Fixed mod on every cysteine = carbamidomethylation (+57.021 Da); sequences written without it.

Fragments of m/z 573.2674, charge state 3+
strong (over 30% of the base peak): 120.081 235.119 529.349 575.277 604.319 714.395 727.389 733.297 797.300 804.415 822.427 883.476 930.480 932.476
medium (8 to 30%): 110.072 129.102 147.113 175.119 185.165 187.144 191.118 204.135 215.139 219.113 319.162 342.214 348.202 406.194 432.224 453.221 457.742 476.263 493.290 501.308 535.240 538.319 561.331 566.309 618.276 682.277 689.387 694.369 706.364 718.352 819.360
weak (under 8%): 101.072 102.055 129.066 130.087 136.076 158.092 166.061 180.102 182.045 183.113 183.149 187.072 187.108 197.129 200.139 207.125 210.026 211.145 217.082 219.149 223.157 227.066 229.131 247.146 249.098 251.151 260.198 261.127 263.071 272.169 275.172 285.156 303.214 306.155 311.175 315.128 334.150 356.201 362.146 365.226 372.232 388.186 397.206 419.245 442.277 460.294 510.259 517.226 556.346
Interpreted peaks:
m/z 804.415: b7-H2O
m/z 733.297: y7-CH4SO
m/z 797.300: y7
m/z 822.427: b7
m/z 604.319: internal-PHIQQ
m/z 120.081: F immonium
m/z 694.369: b6
m/z 618.276: y6-CH4SO
m/z 406.194: y4
m/z 476.263: internal-PHIQ
m/z 191.118: a2
m/z 535.240: y5
m/z 566.309: b5
m/z 682.277: y6
m/z 129.102: y1-H2O
m/z 204.135: y2
m/z 147.113: y1
m/z 348.202: internal-PHI
m/z 219.113: b2
m/z 538.319: a5
m/z 319.162: y3
m/z 110.072: H immonium
m/z 453.221: b4
m/z 517.226: y5-H2O
m/z 388.186: y4-H2O
m/z 130.087: y1-NH3
m/z 101.072: Q immonium
m/z 306.155: internal-APH
m/z 102.055: E immonium
m/z 187.108: y2-NH3
Top candidate: FAPHIQQVDM(ox)ESN(deam)GK
Posterior probability: 0.99
PTMs: oxidation on M10 and deamidation on N13; Calculated monoisotopic mass: 1716.7777 Da; Error: +1.5 ppm; Cleavages seen: 12 of 14; Neutral mass: 1716.780 Da; Order not shown by the fragments: F1-A2, P3-H4

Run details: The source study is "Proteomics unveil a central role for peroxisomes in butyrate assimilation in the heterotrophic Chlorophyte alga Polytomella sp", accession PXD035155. This one is from Polytomella sp. SAG 198.80. Protein digestion was performed with trypsin. Instrument = Q Exactive HF.